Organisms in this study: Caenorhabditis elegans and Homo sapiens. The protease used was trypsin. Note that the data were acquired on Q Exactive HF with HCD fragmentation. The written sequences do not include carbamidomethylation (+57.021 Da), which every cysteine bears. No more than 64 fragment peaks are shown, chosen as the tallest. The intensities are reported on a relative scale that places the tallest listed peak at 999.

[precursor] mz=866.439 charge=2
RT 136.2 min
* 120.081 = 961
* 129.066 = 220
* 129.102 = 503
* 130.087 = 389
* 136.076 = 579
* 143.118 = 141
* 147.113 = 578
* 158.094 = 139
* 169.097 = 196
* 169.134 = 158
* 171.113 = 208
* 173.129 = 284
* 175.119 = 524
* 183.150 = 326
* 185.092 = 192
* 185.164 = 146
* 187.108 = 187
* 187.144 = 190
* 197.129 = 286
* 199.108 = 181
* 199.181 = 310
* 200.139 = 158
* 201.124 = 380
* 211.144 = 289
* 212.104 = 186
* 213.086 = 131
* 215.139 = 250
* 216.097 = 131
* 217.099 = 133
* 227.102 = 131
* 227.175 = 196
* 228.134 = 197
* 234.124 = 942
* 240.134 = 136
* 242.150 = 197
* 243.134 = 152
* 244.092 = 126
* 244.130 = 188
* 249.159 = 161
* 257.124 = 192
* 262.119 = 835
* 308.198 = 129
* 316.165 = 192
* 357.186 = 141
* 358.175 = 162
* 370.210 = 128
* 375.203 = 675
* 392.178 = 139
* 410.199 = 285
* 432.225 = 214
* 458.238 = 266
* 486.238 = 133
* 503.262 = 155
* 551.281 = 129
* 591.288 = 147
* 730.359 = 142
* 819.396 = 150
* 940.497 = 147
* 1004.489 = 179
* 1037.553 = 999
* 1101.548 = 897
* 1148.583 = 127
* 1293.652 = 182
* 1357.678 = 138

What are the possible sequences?
NFLGAQPPIM(ox)IEEEK, 99%

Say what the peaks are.
120.081: imm F
129.102: y1-H2O+
130.087: y1-NH3+
147.113: y1+
234.124: a2+
242.150: int(LGA)
257.124: int(GAQ)
262.119: b2+
308.198: int(PPI)
358.175: b3-NH3+
370.210: int(LGAQ)
375.203: b3+
432.225: b4+
486.238: b5-NH3+
503.262: b5+
551.281: y9++
730.359: y6-CH4SO+
940.497: y8-CH4SO+
1004.489: y8+
1037.553: y9-CH4SO+
1101.548: y9+
1357.678: y12+